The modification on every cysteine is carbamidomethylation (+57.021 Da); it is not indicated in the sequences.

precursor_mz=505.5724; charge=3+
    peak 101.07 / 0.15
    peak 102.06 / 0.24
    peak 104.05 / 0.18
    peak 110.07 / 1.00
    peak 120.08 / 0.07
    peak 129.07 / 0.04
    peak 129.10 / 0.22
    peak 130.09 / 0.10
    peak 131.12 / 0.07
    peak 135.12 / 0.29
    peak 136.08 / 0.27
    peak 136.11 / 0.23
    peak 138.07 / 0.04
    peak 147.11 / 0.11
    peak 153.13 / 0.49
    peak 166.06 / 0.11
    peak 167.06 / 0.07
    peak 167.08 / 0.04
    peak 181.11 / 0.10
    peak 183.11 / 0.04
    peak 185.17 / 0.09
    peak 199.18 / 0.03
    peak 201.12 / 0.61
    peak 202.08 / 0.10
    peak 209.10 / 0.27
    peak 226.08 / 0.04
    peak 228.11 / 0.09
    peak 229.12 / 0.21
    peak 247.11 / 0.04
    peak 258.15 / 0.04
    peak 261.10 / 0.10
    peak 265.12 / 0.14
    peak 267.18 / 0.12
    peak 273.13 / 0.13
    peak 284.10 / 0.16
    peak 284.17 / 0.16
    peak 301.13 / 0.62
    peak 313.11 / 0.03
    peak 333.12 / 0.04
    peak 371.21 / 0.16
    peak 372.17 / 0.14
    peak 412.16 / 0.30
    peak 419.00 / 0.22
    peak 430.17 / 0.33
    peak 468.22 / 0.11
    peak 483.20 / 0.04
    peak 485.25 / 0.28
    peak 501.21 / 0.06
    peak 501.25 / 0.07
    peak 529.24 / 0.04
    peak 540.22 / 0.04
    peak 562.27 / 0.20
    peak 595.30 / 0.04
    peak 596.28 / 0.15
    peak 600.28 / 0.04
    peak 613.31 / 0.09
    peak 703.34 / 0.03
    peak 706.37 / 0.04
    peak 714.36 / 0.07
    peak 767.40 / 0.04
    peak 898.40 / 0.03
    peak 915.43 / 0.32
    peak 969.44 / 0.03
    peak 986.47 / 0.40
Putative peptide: VEYHAGGSTQNSMK(+6.02)
Reliability: secure, 99%
Lower-ranked matches: none found
Chemical formula: C56[13C]6H97N19O23S
Calculated monoisotopic mass: 1513.6927 Da
Mass error: +1.8 ppm
Backbone bonds with an ion: 10 of 13
Protein: Adenosine kinase (Adk, P55264)
Protein positions: 74-87
Protein's organism: Mus musculus
Precursor neutral mass: 1513.695 Da
Order not fixed by the main ion series: V1-E2, G6-S8
Assignments: 110.07 imm H, 301.13 int(YH), 201.12 a2, 153.13 y1, 986.47 y10, 430.17 int(EYH), 915.43 y9, 412.16 int(EYH-H2O), 135.12 y1-H2O, 485.25 y4, 136.08 imm Y, 209.10 int(HA), 102.06 imm E, 136.11 y1-NH3, 229.12 b2, 562.27 y11++, 104.05 imm M, 371.21 y3, 284.17 y2, 101.07 imm Q, 596.28 y5-NH3, 372.17 int(YHA), 273.13 int(YH-CO), 468.22 y4-NH3, 181.11 int(HA-CO), 202.08 int(NS), 613.31 y5, 501.25 a4, 714.36 y6, 501.21 int(EYHA), 595.30 y5-H2O, 129.07 int(AG), 529.24 b4, 600.28 b5, 333.12 int(NSM), 969.44 y10-NH3, 898.40 y9-NH3

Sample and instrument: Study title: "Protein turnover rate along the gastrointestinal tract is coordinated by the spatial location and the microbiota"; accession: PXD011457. Material from Mus musculus was analysed. Sample conditions: treatment: germ-free. Proteolysis: trypsin. These are HCD spectra.